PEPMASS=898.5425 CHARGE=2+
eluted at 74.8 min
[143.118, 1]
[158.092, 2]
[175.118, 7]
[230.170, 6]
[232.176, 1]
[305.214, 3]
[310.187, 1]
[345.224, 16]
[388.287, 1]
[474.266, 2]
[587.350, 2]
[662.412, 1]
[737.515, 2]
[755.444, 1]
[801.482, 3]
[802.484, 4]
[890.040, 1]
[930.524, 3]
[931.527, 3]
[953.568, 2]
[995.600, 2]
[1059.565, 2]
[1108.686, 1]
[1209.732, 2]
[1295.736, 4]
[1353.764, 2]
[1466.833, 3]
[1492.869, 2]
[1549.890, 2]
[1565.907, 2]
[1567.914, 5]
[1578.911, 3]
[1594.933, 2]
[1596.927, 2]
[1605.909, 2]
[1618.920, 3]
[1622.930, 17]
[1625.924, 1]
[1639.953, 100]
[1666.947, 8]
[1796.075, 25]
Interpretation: (+304.21)-K(+304.21)EELTLEGIR - 99%
Mods: a TMTpro tag on the N-terminus and a TMTpro tag on K1; Chemical formula: C67[13C]14H140N16[15N]4O24; Monoisotopic mass: 1795.0700 Da; Precursor error: +0.2 ppm; Share of listed intensity explained: 29%; Protein: Eukaryotic initiation factor 4A-I (Eif4a1, P60843); Protein's organism: Mus musculus
Assigned peaks:
175.118: y1
345.224: y3
474.266: y4
587.350: y5
801.482: y7
930.524: y8
1059.565: y9
737.515: b1
995.600: b3
1108.686: b4
1209.732: b5
158.092: y1-NH3
802.484: b9-H2O++
1796.075: precursor
305.214: whole tag

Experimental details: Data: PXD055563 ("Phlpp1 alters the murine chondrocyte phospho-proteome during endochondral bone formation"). Taxon: Mus musculus. The sample: material: chondrocytes; extract: total protein (unenriched); fraction: 03. Proteins were digested with trypsin. Instrument of acquisition: Orbitrap Fusion Lumos.